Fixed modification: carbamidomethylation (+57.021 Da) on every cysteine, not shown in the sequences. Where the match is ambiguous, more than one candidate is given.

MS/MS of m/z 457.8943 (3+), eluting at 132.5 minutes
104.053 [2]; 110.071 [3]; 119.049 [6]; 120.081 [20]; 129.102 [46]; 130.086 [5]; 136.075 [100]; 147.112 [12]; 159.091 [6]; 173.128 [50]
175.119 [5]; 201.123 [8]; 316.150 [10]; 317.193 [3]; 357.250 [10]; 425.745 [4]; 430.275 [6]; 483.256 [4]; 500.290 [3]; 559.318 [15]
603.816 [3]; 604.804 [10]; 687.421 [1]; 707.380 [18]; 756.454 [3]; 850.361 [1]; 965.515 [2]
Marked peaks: 175.12 -> y1 +R | 317.19 -> y3 +AA | 430.28 -> y4 +L | 559.32 -> y5 +E | 687.42 -> y6 +K | 425.75 -> y7++ +Y | 965.52 -> y8 +D | 483.26 -> y8++ | 604.80 -> y10++ +GW | 136.08 -> imm(Y) | 159.09 -> imm(W)
Best candidate: YGWDYKELAAR
Assignment confidence: 0.99
Calculated mass: 1370.6619 Da; Precursor mass error: -0.6 ppm; Bond coverage: 8 of 10; Order taken from the database: G2-W3

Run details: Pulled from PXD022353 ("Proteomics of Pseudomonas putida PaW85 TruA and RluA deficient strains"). Sample origin: Pseudomonas putida KT2440. The sample: strain: PaW85 (KT2440 isogenic); material: whole cells; genotype: wild type; medium: M9 glucose + casamino acids; time: mid-log phase. Proteins were proteolysed with trypsin. Spectra from LTQ Orbitrap XL.